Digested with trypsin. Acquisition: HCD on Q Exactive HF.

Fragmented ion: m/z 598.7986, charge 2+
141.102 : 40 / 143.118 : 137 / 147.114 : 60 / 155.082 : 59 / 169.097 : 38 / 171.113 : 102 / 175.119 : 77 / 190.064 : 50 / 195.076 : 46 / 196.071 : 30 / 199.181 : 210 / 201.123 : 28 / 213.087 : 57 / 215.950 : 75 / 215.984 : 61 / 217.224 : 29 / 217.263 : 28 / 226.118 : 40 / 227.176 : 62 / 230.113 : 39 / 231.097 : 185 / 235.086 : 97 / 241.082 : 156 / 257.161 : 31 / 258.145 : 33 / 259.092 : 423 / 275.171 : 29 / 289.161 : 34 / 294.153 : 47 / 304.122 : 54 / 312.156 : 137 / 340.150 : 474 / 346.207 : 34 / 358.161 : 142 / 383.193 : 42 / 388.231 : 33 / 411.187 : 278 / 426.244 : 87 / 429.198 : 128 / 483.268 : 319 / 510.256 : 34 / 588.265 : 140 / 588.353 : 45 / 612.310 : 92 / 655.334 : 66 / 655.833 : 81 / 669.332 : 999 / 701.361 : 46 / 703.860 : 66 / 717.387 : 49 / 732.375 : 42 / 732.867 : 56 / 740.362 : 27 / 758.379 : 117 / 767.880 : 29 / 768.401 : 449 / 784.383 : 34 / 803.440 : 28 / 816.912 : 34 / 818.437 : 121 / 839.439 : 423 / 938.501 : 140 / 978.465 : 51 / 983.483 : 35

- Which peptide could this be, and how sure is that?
  EEVAVGEGPGPR
Estimated confidence: 99%

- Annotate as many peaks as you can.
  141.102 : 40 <?> / 143.118 : 137 <int(VA-CO)> / 147.114 : 60 <?> / 155.082 : 59 <int(GP)> / 169.097 : 38 <?> / 171.113 : 102 <int(VA)> / 175.119 : 77 <y(1)> / 190.064 : 50 <?> / 195.076 : 46 <?> / 196.071 : 30 <?> / 199.181 : 210 <?> / 201.123 : 28 <?> / 213.087 : 57 <?> / 215.950 : 75 <?> / 215.984 : 61 <?> / 217.224 : 29 <?> / 217.263 : 28 <?> / 226.118 : 40 <?> / 227.176 : 62 <?> / 230.113 : 39 <?> / 231.097 : 185 <a(2)> / 235.086 : 97 <?> / 241.082 : 156 <b(2)-H2O> / 257.161 : 31 <?> / 258.145 : 33 <?> / 259.092 : 423 <b(2)> / 275.171 : 29 <?> / 289.161 : 34 <?> / 294.153 : 47 <?> / 304.122 : 54 <?> / 312.156 : 137 <?> / 340.150 : 474 <b(3)-H2O> / 346.207 : 34 <?> / 358.161 : 142 <b(3)> / 383.193 : 42 <?> / 388.231 : 33 <?> / 411.187 : 278 <b(4)-H2O> / 426.244 : 87 <y(4)> / 429.198 : 128 <b(4)> / 483.268 : 319 <y(5)> / 510.256 : 34 <b(5)-H2O> / 588.265 : 140 <?> / 588.353 : 45 <?> / 612.310 : 92 <y(6)> / 655.334 : 66 <?> / 655.833 : 81 <?> / 669.332 : 999 <y(7)> / 701.361 : 46 <?> / 703.860 : 66 <?> / 717.387 : 49 <?> / 732.375 : 42 <?> / 732.867 : 56 <?> / 740.362 : 27 <?> / 758.379 : 117 <?> / 767.880 : 29 <?> / 768.401 : 449 <y(8)> / 784.383 : 34 <?> / 803.440 : 28 <?> / 816.912 : 34 <?> / 818.437 : 121 <?> / 839.439 : 423 <y(9)> / 938.501 : 140 <y(10)> / 978.465 : 51 <?> / 983.483 : 35 <?>